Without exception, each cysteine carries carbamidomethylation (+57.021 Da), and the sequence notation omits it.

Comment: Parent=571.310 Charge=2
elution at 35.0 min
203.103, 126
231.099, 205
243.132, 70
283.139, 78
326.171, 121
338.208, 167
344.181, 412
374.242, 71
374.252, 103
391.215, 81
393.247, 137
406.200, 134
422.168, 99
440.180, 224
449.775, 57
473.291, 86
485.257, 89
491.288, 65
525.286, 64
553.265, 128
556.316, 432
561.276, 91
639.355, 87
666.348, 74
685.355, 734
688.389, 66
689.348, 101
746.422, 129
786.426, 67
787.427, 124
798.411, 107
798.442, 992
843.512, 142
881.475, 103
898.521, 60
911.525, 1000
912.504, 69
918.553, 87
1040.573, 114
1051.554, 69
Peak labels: [(911.525, "y7"), (798.442, "y6"), (685.355, "y5"), (556.316, "y4"), (344.181, "b3"), (440.180, "int(EYF)"), (231.099, "b2"), (393.247, "y3"), (406.200, "int(LEY)"), (553.265, "int(LEYF)"), (203.103, "a2"), (326.171, "b3-H2O"), (1040.573, "y8"), (391.215, "y6-NH3 2+")]
ID: TELLEYFVK [secure]
PTMs: none | Monoisotopic mass: 1140.6067 Da | Intensity explained: 68% | Bond coverage: 6 of 8 | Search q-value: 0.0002 | Taxon: Mus musculus | Order not shown by the fragments: F7-K9

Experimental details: The biological material was derived from Mus musculus. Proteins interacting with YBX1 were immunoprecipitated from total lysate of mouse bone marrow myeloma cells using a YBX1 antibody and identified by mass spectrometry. Recorded for this sample: material: bone marrow myeloma cells; treatment: immunoprecipitation with anti-YBX1 antibody; extract: YBX1 immunoprecipitate, in-gel trypsin digest. The digestion used trypsin. Acquisition details: instrument Q Exactive HF, fragmentation CID.